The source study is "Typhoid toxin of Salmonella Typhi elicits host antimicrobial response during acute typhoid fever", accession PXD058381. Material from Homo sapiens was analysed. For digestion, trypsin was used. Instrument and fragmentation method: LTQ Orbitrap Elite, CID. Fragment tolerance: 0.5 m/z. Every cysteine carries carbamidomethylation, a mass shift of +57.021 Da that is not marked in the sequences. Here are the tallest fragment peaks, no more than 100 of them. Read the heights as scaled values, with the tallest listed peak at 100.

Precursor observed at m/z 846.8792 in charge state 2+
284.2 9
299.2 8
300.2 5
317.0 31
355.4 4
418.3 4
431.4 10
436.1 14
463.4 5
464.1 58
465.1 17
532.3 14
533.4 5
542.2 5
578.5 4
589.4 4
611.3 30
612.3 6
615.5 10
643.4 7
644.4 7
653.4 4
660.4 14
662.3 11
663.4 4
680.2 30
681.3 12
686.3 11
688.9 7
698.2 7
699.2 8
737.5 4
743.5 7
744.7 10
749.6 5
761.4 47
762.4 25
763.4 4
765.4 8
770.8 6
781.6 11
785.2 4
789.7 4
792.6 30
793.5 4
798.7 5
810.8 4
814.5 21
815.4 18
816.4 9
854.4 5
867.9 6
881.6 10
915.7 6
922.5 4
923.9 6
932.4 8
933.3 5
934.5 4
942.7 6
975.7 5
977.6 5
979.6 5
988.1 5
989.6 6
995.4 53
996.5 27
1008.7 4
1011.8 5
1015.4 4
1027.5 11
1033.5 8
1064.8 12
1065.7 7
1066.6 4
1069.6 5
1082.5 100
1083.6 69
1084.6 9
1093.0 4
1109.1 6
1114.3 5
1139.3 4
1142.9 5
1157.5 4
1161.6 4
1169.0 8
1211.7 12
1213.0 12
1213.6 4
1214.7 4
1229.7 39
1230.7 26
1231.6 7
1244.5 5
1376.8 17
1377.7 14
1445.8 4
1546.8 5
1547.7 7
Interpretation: (fo)-CQFFSYATQTFHK
How sure: 90%
Calculated monoisotopic mass: 1691.7402 Da; Precursor mass error: +2.1 ppm; Intensity explained: 65%; Bond coverage: 10 of 12; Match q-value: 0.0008; From protein: Plasma kallikrein (KLKB1, P03952); Protein's organism: Homo sapiens; Observed mass: 1691.744 Da
Labelled peaks: {"y9+": 1082.5, "y9+ 13C": 1083.6, "b3+": 464.1, "y8+": 995.4, "y6+": 761.4, "y10+": 1229.7, "b2+": 317.0, "b5-H2O+": 680.2, "b4+": 611.3, "y8+ 13C": 996.5, "y10+ 13C": 1230.7, "y6+ 13C": 762.4, "y7-H2O+": 814.5, "y11+": 1376.8, "b3+ 13C": 465.1, "a3+": 436.1, "y5+": 660.4, "y11+ 13C": 1377.7, "y4+": 532.3, "y10-H2O+": 1211.7, "y3+": 431.4, "y10++": 615.5, "y2+": 284.2, "b7+": 932.4, "b8+": 1033.5, "b2-H2O+": 299.2, "y11++": 688.9, "b5+": 698.2, "y6-H2O+": 743.5, "y5-NH3+": 643.4, "b4+ 13C": 612.3, "y8-H2O+": 977.6, "b10-H2O+": 1244.5, "y4+ 13C": 533.4, "b12+": 1546.8, "b7+ 13C": 933.3, "b8-H2O+": 1015.4, "b9+": 1161.6}